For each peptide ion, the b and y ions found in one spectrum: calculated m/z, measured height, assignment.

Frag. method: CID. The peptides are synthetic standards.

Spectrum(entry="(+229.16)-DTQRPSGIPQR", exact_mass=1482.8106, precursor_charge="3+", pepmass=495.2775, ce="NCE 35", peaks=[
    (175.119,13,"y1+"),
    (200.619,3,"y3++"),
    (303.178,1,"y2+"),
    (345.197,46,"b1+"),
    (365.706,73,"b4++"),
    (377.714,9,"y7++"),
    (400.230,28,"y3+"),
    (414.232,1,"b5++"),
    (446.245,13,"b2+"),
    (455.764,4,"y8++"),
    (457.748,4,"b6++"),
    (513.314,6,"y4+"),
    (519.794,7,"y9++"),
    (542.801,100,"b8++"),
    (570.336,90,"y5+"),
    (574.303,16,"b3+"),
    (591.327,26,"b9++"),
    (655.357,55,"b10++"),
    (657.368,12,"y6+"),
    (730.405,2,"b4+"),
    (754.421,68,"y7+"),
    (1084.595,1,"b8+")
])

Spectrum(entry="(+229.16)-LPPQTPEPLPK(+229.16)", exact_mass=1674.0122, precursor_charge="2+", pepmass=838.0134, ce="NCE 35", peaks=[
    (343.254,7,"b1+"),
    (473.328,14,"y2+"),
    (618.363,1,"y9++"),
    (665.418,2,"b4+"),
    (666.890,100,"y10++"),
    (683.465,9,"y4+"),
    (766.466,4,"b5+"),
    (909.561,12,"y6+"),
    (992.561,5,"b7+"),
    (1010.608,3,"y7+"),
    (1202.698,6,"b9+"),
    (1235.720,2,"y9+"),
    (1332.772,16,"y10+")
])

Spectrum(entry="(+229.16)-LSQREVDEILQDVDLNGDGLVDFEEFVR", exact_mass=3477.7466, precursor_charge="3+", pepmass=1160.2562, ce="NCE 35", peaks=[
    (343.254,1,"b1+"),
    (357.727,1,"b4++"),
    (421.256,4,"y3+"),
    (422.248,3,"b5++"),
    (471.222,3,"y7++"),
    (529.296,25,"b7++"),
    (550.298,6,"y4+"),
    (558.345,2,"b3+"),
    (593.817,6,"b8++"),
    (605.809,3,"y10++"),
    (650.359,15,"b9++"),
    (679.341,5,"y5+"),
    (706.901,14,"b10++"),
    (714.446,2,"b4+"),
    (770.930,15,"b11++"),
    (805.396,1,"y14++"),
    (826.409,29,"y6+"),
    (828.444,84,"b12++"),
    (843.489,2,"b5+"),
    (862.910,1,"y15++"),
    (877.978,22,"b13++"),
    (912.444,1,"y16++"),
    (935.491,77,"b14++"),
    (941.436,26,"y7+"),
    (942.557,11,"b6+"),
    (969.958,6,"y17++"),
    (992.033,20,"b15++"),
    (1033.987,2,"y18++"),
    (1040.505,19,"y8+"),
    (1049.055,41,"b16++"),
    (1057.584,17,"b7+"),
    (1077.566,11,"b17++"),
    (1090.529,5,"y19++"),
    (1135.079,100,"b18++"),
    (1147.071,2,"y20++"),
    (1153.589,3,"y9+"),
    (1163.590,2,"b19++"),
    (1186.627,7,"b8+"),
    (1210.610,59,"y10+"),
    (1211.592,27,"y21++"),
    (1220.132,10,"b20++"),
    (1269.666,27,"b21++"),
    (1299.711,7,"b9+"),
    (1318.640,11,"y23++"),
    (1325.637,8,"y11+"),
    (1327.180,47,"b22++"),
    (1382.659,19,"y12+"),
    (1400.714,9,"b23++"),
    (1412.795,10,"b10+"),
    (1461.212,4,"y25++"),
    (1465.235,8,"b24++"),
    (1496.702,25,"y13+"),
    (1525.241,2,"y26++"),
    (1529.756,9,"b25++"),
    (1540.853,5,"b11+"),
    (1568.757,6,"y27++"),
    (1603.291,4,"b26++"),
    (1609.786,28,"y14+"),
    (1652.825,25,"b27++"),
    (1655.880,6,"b12+"),
    (1724.813,14,"y15+"),
    (1754.949,5,"b13+"),
    (1823.881,14,"y16+"),
    (1869.976,6,"b14+"),
    (1938.908,5,"y17+"),
    (1983.060,3,"b15+")
])